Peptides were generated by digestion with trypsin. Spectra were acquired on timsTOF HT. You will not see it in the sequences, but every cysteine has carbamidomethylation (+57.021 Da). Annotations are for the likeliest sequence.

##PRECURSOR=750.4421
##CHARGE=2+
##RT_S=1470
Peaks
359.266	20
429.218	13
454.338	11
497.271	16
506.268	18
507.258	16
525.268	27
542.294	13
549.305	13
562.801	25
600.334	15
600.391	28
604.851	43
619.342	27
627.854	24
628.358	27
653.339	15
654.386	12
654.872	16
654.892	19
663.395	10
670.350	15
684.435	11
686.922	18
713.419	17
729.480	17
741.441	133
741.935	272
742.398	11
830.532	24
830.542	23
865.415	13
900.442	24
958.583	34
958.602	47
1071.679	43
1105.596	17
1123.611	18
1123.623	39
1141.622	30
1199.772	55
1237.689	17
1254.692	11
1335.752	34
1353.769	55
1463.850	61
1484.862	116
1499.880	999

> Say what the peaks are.
359.266 (y3 +IVK) | 729.480 (y6 +EKL) | 830.532 (y7 +T) | 958.602 (y8 +Q) | 1071.679 (y9 +I) | 1199.772 (y10 +K) | 600.391 (y10++) | 542.294 (b5) | 670.350 (b6 +Q) | 900.442 (b8 +TE) | 1141.622 (b10 +KL) | 1254.692 (b11 +I) | 627.854 (b11++) | 1353.769 (b12 +V) | 454.338 (y4-H2O) | 525.268 (b5-NH3) | 1123.611 (b10-H2O) | 562.801 (b10-NH3++) | 1237.689 (b11-NH3) | 619.342 (b11-NH3++) | 1335.752 (b12-H2O) | 741.441 (precursor-H2O++) | 741.935 (precursor-NH3++) | 1499.880 (precursor) | 628.358 (b11++ 13C)

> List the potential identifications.
QGDKIQTEKLIVK
Chance of being right: 0.99